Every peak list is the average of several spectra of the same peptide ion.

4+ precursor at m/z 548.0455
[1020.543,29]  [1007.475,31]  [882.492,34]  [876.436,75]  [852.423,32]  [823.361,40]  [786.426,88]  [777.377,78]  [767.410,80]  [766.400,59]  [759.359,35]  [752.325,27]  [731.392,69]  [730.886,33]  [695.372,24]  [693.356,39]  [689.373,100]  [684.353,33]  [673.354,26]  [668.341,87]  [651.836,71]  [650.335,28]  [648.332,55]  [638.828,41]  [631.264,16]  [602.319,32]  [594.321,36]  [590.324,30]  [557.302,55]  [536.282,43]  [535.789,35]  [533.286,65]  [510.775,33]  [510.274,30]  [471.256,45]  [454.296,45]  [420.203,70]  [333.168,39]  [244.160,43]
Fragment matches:
| m/z | ion |
|---|---|
| 333.168 | y3 |
| 420.203 | y4 |
| 533.286 | y5 |
| 689.373 | y7 |
| 786.426 | y8 |
| 590.324 | b5 |
| 471.256 | b8(2+) |
| 594.321 | b10(2+) |
| 651.836 | b11(2+) |
| 535.789 | b9-H2O(2+) |
| 693.356 | b12-H2O(2+) |
| 536.282 | b9-H2O(2+) M+1 |
Peptide: HPLLEHITFVDTPGVLSGEK
Est. probability: 0.90
Modified residues: none
Formula: C100H157N25O30
Theoretical neutral mass: 2188.1528 Da
Explained intensity: 36%

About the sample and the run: Biological source: Zea mays. Frag. method: CID.